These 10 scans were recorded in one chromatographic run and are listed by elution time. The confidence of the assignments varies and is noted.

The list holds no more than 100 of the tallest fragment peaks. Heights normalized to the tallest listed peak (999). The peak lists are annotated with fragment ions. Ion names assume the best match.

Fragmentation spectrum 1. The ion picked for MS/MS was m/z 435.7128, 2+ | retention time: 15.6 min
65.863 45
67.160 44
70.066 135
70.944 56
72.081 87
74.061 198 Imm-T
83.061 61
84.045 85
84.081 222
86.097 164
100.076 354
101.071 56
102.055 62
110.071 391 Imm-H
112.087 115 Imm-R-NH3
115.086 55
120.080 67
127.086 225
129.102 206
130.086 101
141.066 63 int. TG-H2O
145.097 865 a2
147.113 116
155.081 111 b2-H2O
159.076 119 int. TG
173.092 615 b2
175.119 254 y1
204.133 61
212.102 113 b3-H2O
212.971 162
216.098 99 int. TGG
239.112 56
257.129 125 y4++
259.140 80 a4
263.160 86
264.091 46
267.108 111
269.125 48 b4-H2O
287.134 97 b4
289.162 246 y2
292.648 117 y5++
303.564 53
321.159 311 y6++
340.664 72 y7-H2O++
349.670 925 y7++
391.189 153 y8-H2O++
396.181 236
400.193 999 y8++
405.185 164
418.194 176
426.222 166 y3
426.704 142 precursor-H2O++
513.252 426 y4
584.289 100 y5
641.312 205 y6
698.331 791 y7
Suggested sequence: ATGGASHNR
Reliability: 0.99

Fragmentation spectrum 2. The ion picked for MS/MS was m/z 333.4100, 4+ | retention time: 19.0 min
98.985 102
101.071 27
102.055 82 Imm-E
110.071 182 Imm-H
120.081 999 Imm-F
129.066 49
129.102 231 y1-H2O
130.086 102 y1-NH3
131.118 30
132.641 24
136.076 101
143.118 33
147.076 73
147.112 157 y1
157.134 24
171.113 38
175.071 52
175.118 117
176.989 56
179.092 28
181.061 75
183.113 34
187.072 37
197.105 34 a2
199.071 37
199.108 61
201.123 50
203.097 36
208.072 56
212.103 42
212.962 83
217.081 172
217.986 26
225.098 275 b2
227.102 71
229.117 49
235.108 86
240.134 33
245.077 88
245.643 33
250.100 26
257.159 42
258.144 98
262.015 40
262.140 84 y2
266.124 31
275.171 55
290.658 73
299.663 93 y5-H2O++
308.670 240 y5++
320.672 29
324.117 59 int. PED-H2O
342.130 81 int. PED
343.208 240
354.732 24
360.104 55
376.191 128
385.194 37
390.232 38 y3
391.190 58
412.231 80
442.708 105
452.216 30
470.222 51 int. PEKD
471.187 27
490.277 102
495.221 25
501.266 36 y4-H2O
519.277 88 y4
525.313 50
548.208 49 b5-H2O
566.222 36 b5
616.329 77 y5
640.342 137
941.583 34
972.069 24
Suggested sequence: SHPEDFPEKDK isolated at M+2
Reliability: 0.99

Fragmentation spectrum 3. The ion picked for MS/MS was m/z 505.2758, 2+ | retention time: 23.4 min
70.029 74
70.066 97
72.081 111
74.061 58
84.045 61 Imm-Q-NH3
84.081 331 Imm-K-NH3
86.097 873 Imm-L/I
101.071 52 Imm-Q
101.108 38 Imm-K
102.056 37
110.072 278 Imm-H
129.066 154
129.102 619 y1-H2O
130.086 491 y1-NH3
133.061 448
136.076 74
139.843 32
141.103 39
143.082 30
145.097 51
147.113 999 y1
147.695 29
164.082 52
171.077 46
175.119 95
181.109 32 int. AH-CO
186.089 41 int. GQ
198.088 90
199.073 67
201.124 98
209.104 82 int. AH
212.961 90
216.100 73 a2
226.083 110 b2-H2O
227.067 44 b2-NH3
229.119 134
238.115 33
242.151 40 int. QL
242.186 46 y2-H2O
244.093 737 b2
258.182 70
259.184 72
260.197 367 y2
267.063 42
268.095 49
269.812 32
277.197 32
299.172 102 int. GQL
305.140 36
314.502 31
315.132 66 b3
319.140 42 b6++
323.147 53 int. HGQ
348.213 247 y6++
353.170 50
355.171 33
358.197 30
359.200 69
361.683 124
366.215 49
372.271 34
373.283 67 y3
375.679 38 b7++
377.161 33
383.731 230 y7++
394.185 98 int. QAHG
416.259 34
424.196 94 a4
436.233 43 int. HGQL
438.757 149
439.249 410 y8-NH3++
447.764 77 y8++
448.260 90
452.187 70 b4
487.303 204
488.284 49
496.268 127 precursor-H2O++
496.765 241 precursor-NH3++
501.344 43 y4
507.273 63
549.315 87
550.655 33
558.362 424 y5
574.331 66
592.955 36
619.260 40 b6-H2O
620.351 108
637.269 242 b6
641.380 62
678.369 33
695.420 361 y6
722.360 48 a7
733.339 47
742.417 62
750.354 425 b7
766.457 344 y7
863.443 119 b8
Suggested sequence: N(deam)QAHGQLLK
Reliability: 0.90
Close rivals: NQ(deam)AHGQLLK, probability 0.10

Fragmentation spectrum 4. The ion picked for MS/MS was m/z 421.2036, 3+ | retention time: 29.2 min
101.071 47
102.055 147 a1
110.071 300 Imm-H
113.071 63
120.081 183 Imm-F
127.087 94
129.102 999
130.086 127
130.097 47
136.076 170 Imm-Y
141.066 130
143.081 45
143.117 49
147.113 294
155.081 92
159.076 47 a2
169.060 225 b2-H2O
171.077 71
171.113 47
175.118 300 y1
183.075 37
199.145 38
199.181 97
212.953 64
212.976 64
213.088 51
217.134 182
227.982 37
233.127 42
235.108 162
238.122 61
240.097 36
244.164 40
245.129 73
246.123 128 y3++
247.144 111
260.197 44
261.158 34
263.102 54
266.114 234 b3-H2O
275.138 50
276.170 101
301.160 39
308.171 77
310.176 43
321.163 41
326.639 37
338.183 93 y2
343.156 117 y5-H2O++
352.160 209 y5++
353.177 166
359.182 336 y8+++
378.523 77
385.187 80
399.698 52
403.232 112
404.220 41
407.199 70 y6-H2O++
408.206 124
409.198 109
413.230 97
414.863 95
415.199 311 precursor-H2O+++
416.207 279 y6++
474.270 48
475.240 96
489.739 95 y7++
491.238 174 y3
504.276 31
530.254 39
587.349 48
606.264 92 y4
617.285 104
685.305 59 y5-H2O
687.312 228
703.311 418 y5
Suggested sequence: EGPFKPDH(ox)YR
Reliability: 0.70

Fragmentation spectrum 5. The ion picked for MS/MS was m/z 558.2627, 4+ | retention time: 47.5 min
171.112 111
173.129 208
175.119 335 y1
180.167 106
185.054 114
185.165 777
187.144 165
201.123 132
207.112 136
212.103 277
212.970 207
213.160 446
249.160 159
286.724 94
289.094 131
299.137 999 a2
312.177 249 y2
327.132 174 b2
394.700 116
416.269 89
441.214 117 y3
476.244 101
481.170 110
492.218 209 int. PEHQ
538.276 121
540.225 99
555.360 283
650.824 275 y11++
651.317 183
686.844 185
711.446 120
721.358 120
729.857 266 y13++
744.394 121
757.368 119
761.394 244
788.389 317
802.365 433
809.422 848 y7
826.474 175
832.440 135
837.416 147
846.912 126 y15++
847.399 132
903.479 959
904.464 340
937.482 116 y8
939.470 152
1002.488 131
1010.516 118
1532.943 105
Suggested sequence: YYPNSFSAPEHQPSALEHR
Reliability: 0.99

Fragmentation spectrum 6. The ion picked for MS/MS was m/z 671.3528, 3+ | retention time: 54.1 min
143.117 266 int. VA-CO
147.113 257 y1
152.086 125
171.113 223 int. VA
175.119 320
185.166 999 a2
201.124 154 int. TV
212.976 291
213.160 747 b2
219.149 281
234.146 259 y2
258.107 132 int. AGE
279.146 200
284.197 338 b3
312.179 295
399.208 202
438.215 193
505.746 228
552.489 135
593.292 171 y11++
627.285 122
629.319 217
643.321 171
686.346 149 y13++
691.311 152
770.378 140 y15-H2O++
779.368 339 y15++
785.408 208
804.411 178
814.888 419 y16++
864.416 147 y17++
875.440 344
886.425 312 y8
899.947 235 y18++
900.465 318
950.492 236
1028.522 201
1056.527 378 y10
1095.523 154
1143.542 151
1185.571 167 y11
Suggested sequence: LVAVAGESVEGLGHEETVSK isolated at M+1
Reliability: 0.99

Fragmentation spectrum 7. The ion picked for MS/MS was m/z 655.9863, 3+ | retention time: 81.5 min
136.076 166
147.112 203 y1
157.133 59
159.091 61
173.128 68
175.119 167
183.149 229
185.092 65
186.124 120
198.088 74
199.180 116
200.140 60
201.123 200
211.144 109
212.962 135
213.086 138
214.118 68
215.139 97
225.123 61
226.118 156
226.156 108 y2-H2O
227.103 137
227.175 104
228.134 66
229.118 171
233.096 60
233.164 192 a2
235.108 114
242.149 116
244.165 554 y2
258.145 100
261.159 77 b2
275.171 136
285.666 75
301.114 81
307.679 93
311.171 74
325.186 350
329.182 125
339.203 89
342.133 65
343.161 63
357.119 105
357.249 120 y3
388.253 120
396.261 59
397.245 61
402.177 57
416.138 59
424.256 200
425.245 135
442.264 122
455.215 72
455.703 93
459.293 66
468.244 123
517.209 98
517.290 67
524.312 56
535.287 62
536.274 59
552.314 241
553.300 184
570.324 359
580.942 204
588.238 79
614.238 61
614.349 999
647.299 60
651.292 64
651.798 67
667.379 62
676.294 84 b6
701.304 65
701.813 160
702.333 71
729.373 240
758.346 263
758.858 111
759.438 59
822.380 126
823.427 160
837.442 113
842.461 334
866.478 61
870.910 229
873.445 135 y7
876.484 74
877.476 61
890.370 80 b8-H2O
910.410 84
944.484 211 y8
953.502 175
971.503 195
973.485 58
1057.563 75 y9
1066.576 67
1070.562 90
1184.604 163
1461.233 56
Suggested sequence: FLDGNEMTLADC(pam)NLLPK isolated at M+1
Reliability: 0.90

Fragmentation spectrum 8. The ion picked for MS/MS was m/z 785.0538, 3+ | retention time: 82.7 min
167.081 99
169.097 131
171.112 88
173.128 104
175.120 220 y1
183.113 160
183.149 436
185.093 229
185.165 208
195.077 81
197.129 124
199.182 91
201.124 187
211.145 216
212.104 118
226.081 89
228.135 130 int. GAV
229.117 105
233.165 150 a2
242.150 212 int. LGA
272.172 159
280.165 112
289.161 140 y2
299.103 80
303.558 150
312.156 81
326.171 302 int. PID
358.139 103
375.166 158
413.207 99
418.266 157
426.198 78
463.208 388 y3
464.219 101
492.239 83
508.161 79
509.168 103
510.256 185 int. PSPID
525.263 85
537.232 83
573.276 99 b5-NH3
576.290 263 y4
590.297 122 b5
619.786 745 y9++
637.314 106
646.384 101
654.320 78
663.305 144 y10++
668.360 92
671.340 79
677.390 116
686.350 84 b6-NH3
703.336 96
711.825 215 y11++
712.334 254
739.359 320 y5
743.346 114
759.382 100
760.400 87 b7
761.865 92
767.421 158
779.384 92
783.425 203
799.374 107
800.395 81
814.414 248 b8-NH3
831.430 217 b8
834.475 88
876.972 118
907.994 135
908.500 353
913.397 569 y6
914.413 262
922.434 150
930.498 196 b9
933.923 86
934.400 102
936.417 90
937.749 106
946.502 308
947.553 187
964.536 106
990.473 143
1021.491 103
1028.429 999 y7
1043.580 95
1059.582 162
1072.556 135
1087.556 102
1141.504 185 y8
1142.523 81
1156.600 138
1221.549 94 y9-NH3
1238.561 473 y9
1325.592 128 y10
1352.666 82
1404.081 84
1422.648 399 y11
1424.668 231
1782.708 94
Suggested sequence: FLQNSLGAVPSPIDC(pam)YLC(pam)NR isolated at M+1
Reliability: 0.99

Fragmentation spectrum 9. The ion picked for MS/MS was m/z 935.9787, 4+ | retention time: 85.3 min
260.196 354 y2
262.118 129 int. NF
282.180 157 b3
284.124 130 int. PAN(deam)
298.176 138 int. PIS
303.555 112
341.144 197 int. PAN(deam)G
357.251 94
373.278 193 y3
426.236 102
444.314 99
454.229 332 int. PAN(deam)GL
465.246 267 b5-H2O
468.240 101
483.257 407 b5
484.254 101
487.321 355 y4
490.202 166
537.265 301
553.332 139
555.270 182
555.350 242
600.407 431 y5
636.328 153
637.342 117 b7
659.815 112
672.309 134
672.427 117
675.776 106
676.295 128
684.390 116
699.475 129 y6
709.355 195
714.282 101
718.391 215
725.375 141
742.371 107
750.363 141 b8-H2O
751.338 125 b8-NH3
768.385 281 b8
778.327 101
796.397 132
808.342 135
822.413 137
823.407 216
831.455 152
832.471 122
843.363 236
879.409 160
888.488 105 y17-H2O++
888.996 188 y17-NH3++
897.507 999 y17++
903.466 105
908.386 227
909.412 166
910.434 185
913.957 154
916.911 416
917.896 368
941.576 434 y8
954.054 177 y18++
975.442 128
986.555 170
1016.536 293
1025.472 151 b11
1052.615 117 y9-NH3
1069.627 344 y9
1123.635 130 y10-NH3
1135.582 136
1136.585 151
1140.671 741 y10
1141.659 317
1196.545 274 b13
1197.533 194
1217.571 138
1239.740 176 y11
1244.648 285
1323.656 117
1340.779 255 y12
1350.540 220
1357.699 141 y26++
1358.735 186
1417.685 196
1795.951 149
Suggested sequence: APISNPGMGEAGNFGGNNFIPAN(deam)GLTVAQNQVLNLIK isolated at M+2
Reliability: 0.90

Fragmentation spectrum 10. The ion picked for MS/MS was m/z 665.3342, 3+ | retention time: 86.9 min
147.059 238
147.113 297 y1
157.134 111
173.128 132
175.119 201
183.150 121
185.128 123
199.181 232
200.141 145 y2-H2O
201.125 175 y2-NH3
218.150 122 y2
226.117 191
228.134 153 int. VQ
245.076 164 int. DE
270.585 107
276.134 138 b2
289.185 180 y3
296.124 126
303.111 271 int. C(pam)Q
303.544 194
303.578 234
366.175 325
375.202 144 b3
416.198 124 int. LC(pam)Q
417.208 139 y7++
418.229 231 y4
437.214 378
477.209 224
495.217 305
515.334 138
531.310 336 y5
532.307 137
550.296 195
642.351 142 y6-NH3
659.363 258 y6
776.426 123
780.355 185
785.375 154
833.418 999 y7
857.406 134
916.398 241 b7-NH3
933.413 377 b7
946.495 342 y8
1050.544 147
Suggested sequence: QFVQWDELLC(pam)QLEAAK isolated at M+2
Reliability: 0.98

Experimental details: Sample species: Bos taurus. Sample conditions: strain: German Holstein; material: kidney cortex and medulla; medium: total mixed ration, 15% crude protein. Digestion protease: trypsin. Instrument used: Q Exactive HF.